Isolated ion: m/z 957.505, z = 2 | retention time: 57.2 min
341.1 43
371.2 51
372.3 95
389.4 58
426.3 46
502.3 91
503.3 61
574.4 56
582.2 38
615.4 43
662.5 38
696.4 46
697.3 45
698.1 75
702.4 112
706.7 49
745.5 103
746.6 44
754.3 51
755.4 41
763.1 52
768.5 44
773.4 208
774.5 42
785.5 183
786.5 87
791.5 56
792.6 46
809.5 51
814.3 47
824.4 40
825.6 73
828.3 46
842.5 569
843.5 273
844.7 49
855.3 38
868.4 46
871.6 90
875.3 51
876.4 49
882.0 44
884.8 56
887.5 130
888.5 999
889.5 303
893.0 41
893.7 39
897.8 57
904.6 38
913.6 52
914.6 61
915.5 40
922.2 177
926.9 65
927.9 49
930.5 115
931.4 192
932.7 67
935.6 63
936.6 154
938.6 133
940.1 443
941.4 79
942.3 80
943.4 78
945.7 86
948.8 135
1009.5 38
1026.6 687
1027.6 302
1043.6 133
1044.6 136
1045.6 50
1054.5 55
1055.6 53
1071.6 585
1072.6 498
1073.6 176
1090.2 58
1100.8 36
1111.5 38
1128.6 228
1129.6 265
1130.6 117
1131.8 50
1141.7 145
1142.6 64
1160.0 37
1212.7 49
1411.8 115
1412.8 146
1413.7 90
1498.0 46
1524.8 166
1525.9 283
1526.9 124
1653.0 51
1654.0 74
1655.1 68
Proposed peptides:
  RQFAAQAN[+0.9840]AIGPWIQNK (99%)
Calculated monoisotopic mass: 1912.9908 Da
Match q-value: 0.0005
From protein: Alpha-actinin-2 (Actn2, Q9JI91)
Protein positions: 640-656
Organism: Mus musculus
Residues the ladder does not order: R1-A4, A9-I10, P12-W13, N16-K17
Fragment annotation:
mz,ion
372.3,y3-NH3
389.4,y3
502.3,y4
503.3,b4
574.4,b5
702.4,b6
745.5,a7
768.5,y6-NH3
773.4,b7
774.5,b7 isotope
785.5,y6
786.5,y6 isotope
824.4,y7-H2O
825.6,y7-NH3
842.5,y7
843.5,y7 isotope
888.5,b8
889.5,b8 isotope
938.6,y8-NH3
941.4,b9-H2O
948.8,parent-H2O²⁺
1009.5,y9-NH3
1026.6,y9
1027.6,y9 isotope
1044.6,a10
1111.5,b11-H2O
1129.6,b11
1130.6,b11 isotope
1141.7,y10
1142.6,y10 isotope
1212.7,y11
1411.8,y13
1412.8,b13
1413.7,b13 isotope
1525.9,b14
1526.9,b14 isotope
1654.0,b15
1655.1,b15 isotope

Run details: Species: Mus musculus. Enzymatic digestion was performed using trypsin. MS/MS on LTQ Orbitrap Elite, fragmentation by CID. Expect fragment mass errors of up to 0.5 m/z.